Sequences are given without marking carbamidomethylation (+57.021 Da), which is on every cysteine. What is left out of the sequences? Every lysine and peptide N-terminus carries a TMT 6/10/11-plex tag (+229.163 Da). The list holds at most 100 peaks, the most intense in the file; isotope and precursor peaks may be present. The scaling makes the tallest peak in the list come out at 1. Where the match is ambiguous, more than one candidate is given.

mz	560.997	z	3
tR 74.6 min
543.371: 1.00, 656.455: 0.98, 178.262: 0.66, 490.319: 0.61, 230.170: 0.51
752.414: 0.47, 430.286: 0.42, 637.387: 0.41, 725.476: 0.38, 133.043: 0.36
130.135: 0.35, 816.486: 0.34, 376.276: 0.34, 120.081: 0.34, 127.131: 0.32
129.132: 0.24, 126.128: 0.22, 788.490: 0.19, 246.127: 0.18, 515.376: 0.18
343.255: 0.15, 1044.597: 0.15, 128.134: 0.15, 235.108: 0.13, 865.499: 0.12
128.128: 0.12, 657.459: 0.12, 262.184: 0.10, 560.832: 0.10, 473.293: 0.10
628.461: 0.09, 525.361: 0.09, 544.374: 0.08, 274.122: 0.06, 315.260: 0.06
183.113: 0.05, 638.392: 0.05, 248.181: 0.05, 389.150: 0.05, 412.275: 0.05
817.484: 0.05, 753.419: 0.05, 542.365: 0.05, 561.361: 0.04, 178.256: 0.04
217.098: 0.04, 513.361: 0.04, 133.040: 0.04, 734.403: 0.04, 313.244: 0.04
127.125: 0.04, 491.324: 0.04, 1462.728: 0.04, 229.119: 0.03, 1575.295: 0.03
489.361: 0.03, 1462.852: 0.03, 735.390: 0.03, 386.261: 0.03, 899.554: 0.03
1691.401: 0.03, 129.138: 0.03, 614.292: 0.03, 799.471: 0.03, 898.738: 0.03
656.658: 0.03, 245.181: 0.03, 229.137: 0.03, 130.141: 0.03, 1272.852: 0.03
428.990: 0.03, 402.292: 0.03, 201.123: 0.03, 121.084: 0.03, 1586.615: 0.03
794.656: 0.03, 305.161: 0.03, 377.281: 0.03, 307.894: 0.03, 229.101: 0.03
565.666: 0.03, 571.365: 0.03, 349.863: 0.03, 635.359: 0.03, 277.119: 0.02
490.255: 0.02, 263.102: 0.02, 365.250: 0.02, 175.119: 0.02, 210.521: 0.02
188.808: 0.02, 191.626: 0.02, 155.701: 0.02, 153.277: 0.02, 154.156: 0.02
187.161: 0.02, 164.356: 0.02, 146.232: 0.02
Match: LSLLCIDFNK
Estimated confidence: 0.99
PTMs: only the fixed ones | Formula: C71[13C]8H131N15[15N]2O20S | Calculated monoisotopic mass: 1679.9686 Da | Bond coverage: 9 of 9 | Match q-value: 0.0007 | Neutral mass: 1679.969 Da | Residues whose order the peaks leave open: none
Marked peaks: 120.081 imm(F), 121.084 imm(F) 13C, 126.128 tag reporter, 127.125 tag reporter, 127.131 tag reporter, 128.128 tag reporter, 128.134 tag reporter, 129.132 tag reporter, 129.138 tag reporter, 130.135 tag reporter, 130.141 tag reporter, 133.043 imm(C(cam)), 183.113 SL-H2O internal, 201.123 SL internal, 229.119 ID internal, 230.170 cleaved tag, 235.108 DF-CO internal, 246.127 LC-CO internal, 263.102 DF internal, 274.122 LC internal, 315.260 a(1), 343.255 b(1), 376.276 y(1), 377.281 y(1) 13C, 389.150 CID internal, 402.292 a(2), 412.275 b(2)-H2O, 430.286 b(2), 473.293 y(2)-NH3, 490.319 y(2), 491.324 y(2) 13C, 515.376 a(3), 525.361 b(3)-H2O, 543.371 b(3), 544.374 b(3) 13C, 628.461 a(4), 637.387 y(3), 638.392 y(3) 13C, 656.455 b(4), 657.459 b(4) 13C, 734.403 y(4)-H2O, 735.390 y(4)-NH3, 752.414 y(4), 753.419 y(4) 13C, 788.490 a(5), 816.486 b(5), 817.484 b(5) 13C, 865.499 y(5), 1044.597 b(7)

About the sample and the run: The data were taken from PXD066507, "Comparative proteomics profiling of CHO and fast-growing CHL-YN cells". Derived from Cricetulus griseus. Proteolysis: trypsin. The measurements used Orbitrap Fusion Lumos as the mass spectrometer and HCD for fragmentation.